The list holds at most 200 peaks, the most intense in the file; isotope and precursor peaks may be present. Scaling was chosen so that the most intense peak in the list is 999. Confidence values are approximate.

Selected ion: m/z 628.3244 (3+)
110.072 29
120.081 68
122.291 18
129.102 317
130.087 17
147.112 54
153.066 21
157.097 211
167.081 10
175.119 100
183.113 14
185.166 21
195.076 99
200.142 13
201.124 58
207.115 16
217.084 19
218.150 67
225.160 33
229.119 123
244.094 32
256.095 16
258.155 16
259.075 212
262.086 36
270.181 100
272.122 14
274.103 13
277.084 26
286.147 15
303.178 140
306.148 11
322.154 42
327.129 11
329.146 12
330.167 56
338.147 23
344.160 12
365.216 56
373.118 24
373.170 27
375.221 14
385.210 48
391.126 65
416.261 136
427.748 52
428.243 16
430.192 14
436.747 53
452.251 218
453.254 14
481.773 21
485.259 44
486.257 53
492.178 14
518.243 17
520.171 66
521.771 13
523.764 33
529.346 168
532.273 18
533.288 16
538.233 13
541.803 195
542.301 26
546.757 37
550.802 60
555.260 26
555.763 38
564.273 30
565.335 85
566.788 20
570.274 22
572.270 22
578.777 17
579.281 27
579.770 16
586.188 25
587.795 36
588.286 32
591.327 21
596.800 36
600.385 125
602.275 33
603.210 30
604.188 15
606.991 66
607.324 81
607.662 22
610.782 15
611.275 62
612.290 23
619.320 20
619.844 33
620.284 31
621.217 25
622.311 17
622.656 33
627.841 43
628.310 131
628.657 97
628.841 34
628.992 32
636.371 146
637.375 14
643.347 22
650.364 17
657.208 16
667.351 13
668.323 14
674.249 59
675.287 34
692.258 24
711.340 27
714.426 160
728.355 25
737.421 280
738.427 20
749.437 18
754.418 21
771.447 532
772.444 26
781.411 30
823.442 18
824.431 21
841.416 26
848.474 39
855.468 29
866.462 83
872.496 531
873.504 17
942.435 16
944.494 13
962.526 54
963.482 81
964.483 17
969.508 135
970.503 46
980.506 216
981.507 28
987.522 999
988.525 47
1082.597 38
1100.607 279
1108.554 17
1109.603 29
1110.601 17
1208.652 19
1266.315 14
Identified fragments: nothing assigned
Peptide candidates: not identified

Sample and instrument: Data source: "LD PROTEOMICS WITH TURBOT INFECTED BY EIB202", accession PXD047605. The material is from Scophthalmus maximus. Sample details: material: liver lipid droplets; time: 48 hours post-injection; treatment: PBS injection (control). The enzyme used for digestion was trypsin. Setup: Q Exactive HF, HCD.